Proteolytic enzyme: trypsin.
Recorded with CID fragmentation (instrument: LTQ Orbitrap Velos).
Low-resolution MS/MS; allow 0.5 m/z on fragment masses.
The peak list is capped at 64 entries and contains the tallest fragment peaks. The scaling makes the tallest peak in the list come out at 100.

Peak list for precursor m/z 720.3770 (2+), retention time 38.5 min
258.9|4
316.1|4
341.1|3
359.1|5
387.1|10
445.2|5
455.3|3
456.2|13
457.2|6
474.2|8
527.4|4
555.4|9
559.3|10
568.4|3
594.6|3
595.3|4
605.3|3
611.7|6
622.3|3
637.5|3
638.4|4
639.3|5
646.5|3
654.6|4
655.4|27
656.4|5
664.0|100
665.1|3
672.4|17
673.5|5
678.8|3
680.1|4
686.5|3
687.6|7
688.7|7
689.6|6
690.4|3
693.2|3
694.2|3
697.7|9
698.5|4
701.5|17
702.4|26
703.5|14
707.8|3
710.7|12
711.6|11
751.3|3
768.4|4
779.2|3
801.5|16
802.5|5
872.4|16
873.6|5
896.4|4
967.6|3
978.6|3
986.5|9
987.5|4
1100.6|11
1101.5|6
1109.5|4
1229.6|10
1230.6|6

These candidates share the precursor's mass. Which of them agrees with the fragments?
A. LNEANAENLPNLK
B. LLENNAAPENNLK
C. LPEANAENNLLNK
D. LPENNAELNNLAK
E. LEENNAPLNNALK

Option D: LPENNAELNNLAK.

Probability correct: 0.99
What each peak is:
445.2 → y4
559.3 → y5
568.4 → b5
622.3 → b6-17
639.3 → b6
664.0 → y12^2
672.4 → y6
673.5 → y6 13C
751.3 → b7-17
768.4 → b7
801.5 → y7
802.5 → y7 13C
872.4 → y8
873.6 → y8 13C
986.5 → y9
987.5 → y9 13C
1100.6 → y10
1101.5 → y10 13C
1109.5 → b10
1229.6 → y11
1230.6 → y11 13C